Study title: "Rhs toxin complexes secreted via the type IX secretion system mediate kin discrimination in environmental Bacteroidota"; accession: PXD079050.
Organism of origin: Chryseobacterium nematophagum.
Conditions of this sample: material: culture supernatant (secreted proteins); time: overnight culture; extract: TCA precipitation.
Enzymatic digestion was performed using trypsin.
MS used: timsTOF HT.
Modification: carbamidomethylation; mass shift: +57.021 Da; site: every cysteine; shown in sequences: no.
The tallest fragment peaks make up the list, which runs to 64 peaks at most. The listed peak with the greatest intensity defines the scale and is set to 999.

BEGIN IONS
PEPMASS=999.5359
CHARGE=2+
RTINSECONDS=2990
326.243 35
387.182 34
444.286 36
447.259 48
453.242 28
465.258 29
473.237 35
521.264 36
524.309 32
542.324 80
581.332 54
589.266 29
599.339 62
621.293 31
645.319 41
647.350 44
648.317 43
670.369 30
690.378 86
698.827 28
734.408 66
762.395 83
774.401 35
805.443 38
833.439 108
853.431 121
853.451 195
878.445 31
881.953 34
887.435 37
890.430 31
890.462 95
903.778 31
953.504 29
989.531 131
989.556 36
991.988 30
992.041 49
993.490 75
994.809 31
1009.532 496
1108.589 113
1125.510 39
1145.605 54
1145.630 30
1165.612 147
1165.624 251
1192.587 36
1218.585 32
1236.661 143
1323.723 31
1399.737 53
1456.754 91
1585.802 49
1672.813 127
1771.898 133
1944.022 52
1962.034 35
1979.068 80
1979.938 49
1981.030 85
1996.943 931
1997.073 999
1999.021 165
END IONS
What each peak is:
- 690.378: y7
- 853.451: y8
- 1009.532: y10
- 1108.589: y11
- 1165.624: y12
- 1236.661: y13
- 1399.737: y14
- 1456.754: y15
- 1585.802: y16
- 1672.813: y17
- 1771.898: y18
- 326.243: b3
- 542.324: b5
- 599.339: b6
- 762.395: b7
- 833.439: b8
- 890.462: b9
- 989.531: b10
- 1145.630: b12
- 524.309: b5-H2O
- 581.332: b6-H2O
- 734.408: a7
- 805.443: a8
Match: LLVSEGYAGVGVYNLSTGAK
Assignment confidence: 0.99
Chemical formula: C90H144N22O29; Theoretical neutral mass: 1997.0470 Da; Bond coverage: 11 of 19; Neutral mass: 1997.057 Da; Stretches of unproven order: G11-V12, N14-K20